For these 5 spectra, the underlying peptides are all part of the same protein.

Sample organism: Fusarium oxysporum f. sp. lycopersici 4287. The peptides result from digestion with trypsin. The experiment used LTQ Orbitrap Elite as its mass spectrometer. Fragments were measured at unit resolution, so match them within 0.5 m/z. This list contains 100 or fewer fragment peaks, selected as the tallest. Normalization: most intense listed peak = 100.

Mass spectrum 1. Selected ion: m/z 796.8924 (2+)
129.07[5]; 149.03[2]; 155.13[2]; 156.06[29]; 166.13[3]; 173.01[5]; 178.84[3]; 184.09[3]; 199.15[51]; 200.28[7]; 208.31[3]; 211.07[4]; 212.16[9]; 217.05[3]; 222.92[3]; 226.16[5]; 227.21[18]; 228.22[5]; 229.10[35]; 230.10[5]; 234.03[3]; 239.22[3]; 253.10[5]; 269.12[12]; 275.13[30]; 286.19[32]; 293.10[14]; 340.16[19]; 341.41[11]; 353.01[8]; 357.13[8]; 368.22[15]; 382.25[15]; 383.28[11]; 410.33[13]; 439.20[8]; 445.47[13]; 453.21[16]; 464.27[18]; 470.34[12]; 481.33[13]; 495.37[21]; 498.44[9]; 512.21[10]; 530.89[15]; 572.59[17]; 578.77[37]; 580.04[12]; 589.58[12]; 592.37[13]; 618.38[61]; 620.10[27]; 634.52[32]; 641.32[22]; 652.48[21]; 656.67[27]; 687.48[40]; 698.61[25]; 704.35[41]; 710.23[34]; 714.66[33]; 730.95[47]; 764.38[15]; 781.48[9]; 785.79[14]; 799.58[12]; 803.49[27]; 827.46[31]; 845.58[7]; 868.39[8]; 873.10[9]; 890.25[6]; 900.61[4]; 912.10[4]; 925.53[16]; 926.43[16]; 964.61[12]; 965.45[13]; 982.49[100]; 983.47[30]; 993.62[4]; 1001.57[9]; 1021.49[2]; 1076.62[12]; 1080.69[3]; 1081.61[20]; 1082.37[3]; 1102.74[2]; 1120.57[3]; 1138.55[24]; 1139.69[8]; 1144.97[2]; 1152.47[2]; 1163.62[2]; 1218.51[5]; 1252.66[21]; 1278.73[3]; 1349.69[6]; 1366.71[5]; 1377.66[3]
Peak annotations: 156.06 [y(1) +H], 293.10 [y(2) +H], 781.48 [y(7)], 868.39 [y(8) +S], 925.53 [y(9) +G], 982.49 [y(10) +G], 1081.61 [y(11) +V], 1138.55 [y(12) +G], 1252.66 [y(13) +N], 1366.71 [y(14) +N], 227.21 [b(2) +LI], 341.41 [b(3) +N], 512.21 [b(5) +NG], 275.13 [y(2)-H2O], 764.38 [y(7)-NH3], 965.45 [y(10)-NH3], 1120.57 [y(12)-H2O], 1349.69 [y(14)-NH3], 495.37 [b(5)-NH3], 199.15 [a(2)], 983.47 [y(10) isotope], 1139.69 [y(12) isotope]
Shortlist: {"LINNGVGGSNSSSIHH": "very strong, 99%"}

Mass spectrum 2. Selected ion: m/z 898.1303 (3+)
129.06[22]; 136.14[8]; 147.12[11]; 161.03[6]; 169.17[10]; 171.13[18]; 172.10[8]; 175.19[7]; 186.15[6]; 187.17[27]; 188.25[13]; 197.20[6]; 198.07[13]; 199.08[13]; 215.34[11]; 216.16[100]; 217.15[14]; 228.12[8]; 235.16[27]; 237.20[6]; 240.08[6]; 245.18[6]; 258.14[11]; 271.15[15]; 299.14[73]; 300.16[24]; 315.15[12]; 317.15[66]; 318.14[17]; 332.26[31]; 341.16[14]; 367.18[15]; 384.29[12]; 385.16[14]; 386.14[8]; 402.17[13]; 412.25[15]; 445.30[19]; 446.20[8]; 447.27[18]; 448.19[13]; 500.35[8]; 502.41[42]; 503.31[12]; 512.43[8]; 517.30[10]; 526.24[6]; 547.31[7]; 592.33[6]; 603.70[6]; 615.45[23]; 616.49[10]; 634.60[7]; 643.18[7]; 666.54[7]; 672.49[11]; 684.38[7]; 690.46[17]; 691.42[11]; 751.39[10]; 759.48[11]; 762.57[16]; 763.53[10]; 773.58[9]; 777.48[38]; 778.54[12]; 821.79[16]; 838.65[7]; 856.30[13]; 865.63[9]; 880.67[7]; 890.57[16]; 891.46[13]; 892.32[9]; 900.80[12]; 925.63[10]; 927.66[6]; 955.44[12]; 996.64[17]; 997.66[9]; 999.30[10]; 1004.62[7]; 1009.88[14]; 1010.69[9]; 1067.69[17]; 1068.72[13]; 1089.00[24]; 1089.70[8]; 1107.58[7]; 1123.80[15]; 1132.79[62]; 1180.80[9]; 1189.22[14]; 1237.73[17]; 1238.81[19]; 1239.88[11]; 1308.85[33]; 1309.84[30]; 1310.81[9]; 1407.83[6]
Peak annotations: 147.12 [y(1) +K], 332.26 [y(3) +GQ], 445.30 [y(4) +L], 502.41 [y(5) +G], 615.45 [y(6) +L], 762.57 [y(7) +F], 925.63 [y(8) +Y], 996.64 [y(9) +A], 1067.69 [y(10) +A], 1180.80 [y(11) +L], 1237.73 [y(12) +G], 1308.85 [y(13) +A], 1407.83 [y(14) +V], 821.79 [y(16)++ +PH], 900.80 [y(18)++ +AS], 1009.88 [y(20)++ +SM], 216.16 [b(2) +TN], 317.15 [b(3) +T], 517.30 [b(5) +IS], 299.14 [b(3)-H2O], 412.25 [b(4)-H2O], 500.35 [b(5)-NH3], 634.60 [b(13)-H2O++], 136.14 [imm. Y], 503.31 [y(5) isotope], 616.49 [y(6) isotope], 763.53 [y(7) isotope], 997.66 [y(9) isotope], 1068.72 [y(10) isotope], 1309.84 [y(13) isotope]
Shortlist: {"TNTISGTSMASPHVAGLAAYFLGLGQK": "very strong, 99%"}

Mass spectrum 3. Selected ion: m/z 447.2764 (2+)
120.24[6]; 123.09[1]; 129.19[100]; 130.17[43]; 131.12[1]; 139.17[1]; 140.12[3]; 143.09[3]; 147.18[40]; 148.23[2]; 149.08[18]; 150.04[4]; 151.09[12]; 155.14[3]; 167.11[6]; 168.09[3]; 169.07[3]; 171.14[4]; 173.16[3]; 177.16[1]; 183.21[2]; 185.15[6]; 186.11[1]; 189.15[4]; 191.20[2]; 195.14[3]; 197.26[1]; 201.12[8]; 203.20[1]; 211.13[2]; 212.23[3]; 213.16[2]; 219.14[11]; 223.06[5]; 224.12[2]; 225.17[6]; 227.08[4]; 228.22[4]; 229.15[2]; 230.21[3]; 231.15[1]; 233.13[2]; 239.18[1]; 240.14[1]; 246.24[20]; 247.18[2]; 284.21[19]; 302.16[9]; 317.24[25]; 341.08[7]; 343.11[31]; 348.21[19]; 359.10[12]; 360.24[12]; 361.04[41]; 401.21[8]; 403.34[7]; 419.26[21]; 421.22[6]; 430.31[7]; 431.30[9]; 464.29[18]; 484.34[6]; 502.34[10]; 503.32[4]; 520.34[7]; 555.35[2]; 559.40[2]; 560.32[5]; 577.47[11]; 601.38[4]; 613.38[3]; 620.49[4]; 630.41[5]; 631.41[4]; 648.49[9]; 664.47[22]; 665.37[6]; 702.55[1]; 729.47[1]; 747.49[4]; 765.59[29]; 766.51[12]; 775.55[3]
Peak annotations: 147.18 [y(1) +K], 246.24 [y(2) +V], 464.29 [y(4) +FA], 577.47 [y(5) +L], 664.47 [y(6) +S], 765.59 [y(7) +T], 230.21 [b(2) +KT], 430.31 [b(4) +SL], 648.49 [b(6) +FA], 129.19 [y(1)-H2O], 212.23 [b(2)-H2O], 630.41 [b(6)-H2O], 317.24 [y(3) or b(3)], 120.24 [imm. F], 665.37 [y(6) isotope], 766.51 [y(7) isotope]
Shortlist: {"KTSLFAVK": "very strong, 99%"}

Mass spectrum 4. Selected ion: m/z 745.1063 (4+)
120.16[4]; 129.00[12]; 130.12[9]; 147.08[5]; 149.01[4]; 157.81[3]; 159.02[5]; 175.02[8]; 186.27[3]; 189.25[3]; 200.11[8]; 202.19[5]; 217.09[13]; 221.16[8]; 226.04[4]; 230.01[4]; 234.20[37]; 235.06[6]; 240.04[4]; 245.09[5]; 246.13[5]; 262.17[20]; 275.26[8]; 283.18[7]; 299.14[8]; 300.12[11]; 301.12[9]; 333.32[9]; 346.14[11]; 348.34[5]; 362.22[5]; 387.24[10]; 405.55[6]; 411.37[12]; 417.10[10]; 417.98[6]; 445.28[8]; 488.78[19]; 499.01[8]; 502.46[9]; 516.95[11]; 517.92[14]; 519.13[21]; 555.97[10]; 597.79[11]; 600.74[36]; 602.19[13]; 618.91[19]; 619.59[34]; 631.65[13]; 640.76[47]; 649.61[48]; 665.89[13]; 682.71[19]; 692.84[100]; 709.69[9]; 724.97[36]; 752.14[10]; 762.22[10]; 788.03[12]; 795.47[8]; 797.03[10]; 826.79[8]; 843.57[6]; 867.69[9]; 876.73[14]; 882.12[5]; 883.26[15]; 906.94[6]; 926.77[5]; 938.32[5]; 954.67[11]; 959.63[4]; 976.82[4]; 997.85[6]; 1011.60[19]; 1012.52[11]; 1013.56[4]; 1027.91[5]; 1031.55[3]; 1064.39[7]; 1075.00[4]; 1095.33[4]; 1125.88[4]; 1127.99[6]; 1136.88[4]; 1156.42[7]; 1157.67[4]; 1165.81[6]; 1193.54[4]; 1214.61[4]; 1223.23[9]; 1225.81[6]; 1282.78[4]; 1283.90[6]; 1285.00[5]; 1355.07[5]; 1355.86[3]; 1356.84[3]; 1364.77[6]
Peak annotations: 275.26 [y(2) +KK], 445.28 [y(4) +VA], 502.46 [y(5) +G], 867.69 [y(8) +TTY], 954.67 [y(9) +S], 1011.60 [y(10) +G], 1225.81 [y(12) +TI], 1282.78 [y(13) +G], 1064.39 [y(22)++], 262.17 [b(2) +NF], 333.32 [b(3) +A], 649.61 [b(7)], 618.91 [b(20)+++], 234.20 [a(2)], 120.16 [imm. F]
Shortlist: {"NFAGGSDSDGQGHGTHVAGTIGSTTYGVAKK": "very strong, 99%"}

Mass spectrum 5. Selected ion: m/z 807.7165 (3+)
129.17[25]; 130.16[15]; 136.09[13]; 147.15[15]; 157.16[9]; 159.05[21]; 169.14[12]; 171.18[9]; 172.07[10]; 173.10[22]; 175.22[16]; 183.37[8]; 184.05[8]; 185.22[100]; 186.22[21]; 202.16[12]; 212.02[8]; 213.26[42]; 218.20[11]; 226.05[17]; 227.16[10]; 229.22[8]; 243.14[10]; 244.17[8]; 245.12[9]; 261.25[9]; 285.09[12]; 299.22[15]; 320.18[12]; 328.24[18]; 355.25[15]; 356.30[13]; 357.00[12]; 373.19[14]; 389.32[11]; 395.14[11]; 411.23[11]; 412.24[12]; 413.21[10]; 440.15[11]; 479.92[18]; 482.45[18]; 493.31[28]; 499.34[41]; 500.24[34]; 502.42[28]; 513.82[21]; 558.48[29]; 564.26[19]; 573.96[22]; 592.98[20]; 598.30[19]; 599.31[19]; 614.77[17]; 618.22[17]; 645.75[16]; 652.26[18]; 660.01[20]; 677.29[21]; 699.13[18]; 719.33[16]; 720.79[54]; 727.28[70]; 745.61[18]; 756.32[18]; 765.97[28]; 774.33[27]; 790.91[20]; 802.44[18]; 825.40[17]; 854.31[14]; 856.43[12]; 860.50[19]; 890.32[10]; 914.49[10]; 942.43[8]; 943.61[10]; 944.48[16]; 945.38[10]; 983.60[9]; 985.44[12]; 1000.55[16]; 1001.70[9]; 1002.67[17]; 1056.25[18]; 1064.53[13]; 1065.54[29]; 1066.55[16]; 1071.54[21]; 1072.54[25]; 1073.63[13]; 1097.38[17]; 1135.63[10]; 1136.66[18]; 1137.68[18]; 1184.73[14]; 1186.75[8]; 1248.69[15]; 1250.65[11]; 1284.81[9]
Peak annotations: 147.15 [y(1) +K], 218.20 [y(2) +A], 355.25 [y(3) +H], 412.24 [y(4) +G], 499.34 [y(5) +S], 598.30 [y(6) +V], 745.61 [y(7) +F], 860.50 [y(8) +D], 1064.53 [y(10) +GM(+15.99)], 1135.63 [y(11) +A], 1248.69 [y(12) +I], 213.26 [b(2) +VL], 802.44 [b(9)], 129.17 [y(1)-H2O], 985.44 [b(11)-H2O], 185.22 [a(2)]
Shortlist: {"VLGDDGSGTNSAVIAGM(+15.99)DFVSGHAK": "very strong, 99%"}

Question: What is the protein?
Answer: Cuticle-degrading protease (FOXG_12263, A0A0J9VNU2).

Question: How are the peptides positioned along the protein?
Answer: NFAGGSDSDGQGHGTHVAGTIGSTTYGVAKK (168-198), KTSLFAVK (198-205), VLGDDGSGTNSAVIAGMDFVSGHAK (206-230), TNTISGTSMASPHVAGLAAYFLGLGQK (328-354), LINNGVGGSNSSSIHH (382-397).

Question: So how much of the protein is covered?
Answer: 106 out of 397 residues (27%).